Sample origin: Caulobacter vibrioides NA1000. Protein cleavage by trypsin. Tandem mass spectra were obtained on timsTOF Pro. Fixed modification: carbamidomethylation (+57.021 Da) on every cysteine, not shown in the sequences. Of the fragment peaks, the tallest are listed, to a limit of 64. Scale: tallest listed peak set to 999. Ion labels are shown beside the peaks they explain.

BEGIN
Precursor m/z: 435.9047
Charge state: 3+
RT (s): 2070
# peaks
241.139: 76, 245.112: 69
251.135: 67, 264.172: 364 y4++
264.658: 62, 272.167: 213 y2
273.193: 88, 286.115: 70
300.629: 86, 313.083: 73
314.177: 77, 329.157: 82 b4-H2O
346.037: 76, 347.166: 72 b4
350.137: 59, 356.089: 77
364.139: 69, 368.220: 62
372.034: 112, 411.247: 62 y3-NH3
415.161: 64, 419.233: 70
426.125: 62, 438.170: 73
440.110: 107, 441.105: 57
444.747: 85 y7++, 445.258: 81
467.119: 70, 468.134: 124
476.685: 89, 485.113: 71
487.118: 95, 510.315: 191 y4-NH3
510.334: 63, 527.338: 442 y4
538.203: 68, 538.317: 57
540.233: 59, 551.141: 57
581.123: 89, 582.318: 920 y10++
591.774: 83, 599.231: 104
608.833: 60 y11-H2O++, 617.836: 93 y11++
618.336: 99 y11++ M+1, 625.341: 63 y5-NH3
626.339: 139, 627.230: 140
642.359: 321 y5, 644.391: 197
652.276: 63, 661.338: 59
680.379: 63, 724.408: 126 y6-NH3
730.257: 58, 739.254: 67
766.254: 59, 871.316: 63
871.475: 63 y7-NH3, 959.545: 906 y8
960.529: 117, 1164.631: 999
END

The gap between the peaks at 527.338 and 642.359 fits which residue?
gap=115.021; residue=aspartate (D); residue mass=115.027

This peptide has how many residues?
Length: 12 residues.

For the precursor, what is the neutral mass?
Mass (neutral) 1304.692 Da, computed as (m/z − 1.00728) × 3.

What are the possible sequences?
AAGFAFVDVRPR (prob. 99%)

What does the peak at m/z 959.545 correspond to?
At m/z 959.545 the ion is y8, which denotes the last 8 residues (AFVDVRPR), charge 1+.

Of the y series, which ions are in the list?
y2, y4, y5, y7, y8, y10 and y11.

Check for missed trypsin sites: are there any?
No missed sites.

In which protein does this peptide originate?
Outer membrane protein assembly factor BamA (bamA, A0A0H3C9L0), residues 330 to 341.